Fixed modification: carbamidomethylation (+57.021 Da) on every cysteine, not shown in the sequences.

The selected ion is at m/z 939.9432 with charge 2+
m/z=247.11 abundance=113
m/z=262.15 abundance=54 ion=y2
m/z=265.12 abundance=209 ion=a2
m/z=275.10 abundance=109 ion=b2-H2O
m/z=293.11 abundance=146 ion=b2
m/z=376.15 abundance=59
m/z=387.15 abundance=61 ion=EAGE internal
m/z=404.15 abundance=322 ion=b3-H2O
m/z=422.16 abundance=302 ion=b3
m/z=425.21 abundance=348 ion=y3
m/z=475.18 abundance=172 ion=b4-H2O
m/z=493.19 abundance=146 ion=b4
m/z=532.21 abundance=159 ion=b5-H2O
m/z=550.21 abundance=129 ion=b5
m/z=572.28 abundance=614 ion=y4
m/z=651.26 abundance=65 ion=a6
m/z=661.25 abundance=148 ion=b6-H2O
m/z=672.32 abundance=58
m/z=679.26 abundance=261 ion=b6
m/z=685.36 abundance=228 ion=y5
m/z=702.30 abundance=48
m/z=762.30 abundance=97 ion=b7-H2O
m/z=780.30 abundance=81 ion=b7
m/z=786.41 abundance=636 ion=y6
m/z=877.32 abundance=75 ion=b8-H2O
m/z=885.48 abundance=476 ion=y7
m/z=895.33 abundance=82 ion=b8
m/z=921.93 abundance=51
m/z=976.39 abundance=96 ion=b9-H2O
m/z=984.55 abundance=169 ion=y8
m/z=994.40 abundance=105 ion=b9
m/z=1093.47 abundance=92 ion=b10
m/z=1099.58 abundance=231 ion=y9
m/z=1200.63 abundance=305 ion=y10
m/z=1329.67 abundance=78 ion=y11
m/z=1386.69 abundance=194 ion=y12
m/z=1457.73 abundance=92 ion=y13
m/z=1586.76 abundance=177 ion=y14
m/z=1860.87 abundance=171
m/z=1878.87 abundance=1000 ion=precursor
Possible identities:
1. EYEAGETDVVTLFYSR: 99%
Modified residues: none
Elemental formula: C84H123N19O30
Calculated mass: 1877.8683 Da
Precursor mass error: +1.9 ppm
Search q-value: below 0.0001
From protein: ATP synthase gamma chain (atpG, B8H5I1)
Location: 163-178
Species: Caulobacter vibrioides
Measured neutral mass: 1877.872 Da

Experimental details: The biological source of the sample is Caulobacter vibrioides NA1000. Recorded for this sample: strain: NA1000; material: whole cells. Proteins were cut into peptides with trypsin. The experiment used timsTOF Pro as its mass spectrometer.